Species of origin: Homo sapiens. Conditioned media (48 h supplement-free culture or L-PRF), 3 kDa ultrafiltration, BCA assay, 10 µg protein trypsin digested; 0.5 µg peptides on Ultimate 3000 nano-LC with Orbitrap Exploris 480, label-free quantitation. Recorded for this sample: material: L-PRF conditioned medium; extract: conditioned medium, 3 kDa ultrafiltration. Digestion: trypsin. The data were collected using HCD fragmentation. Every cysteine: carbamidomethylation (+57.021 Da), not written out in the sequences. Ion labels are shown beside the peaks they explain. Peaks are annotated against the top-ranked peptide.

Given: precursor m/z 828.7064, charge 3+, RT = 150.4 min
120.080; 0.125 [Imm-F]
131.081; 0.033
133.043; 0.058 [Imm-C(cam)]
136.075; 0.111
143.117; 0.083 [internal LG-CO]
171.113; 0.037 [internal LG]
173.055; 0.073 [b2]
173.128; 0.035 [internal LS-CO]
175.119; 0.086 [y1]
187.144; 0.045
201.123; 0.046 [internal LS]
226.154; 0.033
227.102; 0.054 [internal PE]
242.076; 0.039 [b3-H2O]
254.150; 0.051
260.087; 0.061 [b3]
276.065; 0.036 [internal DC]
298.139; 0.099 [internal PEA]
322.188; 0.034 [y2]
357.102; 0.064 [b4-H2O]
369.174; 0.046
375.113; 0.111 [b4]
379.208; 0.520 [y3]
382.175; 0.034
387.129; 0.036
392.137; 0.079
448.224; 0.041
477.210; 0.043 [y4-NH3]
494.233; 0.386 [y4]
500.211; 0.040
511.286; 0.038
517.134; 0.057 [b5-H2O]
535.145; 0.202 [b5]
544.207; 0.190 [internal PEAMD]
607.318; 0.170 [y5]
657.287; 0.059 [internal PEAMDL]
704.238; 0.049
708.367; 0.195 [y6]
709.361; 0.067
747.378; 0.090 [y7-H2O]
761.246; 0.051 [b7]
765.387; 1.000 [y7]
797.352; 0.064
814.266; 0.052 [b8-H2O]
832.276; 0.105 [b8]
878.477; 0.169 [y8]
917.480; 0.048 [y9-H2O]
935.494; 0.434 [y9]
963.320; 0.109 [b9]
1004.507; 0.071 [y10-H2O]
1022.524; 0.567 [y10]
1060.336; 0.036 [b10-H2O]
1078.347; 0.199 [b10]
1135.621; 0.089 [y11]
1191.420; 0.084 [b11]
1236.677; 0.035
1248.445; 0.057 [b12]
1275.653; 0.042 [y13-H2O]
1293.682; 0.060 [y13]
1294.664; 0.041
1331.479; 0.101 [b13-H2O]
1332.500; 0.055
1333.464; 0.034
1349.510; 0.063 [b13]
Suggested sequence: DGSDCPEAMDLGTLSGIGTLDGFR
Confidence: very strong, 99%
Also possible: none
PTMs: only the fixed ones
Molecular formula: C102H162N28O40S2
Monoisotopic mass: 2483.0945 Da
Explained intensity: 87%
Bonds covered: 21 of 23
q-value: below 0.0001
Protein: Fibrinogen alpha chain (FGA, P02671)
Species: Homo sapiens
Neutral mass: 2483.097 Da
Cleavage: one end was not made by the enzyme
Order not shown by the fragments: D1-G2, P6-E7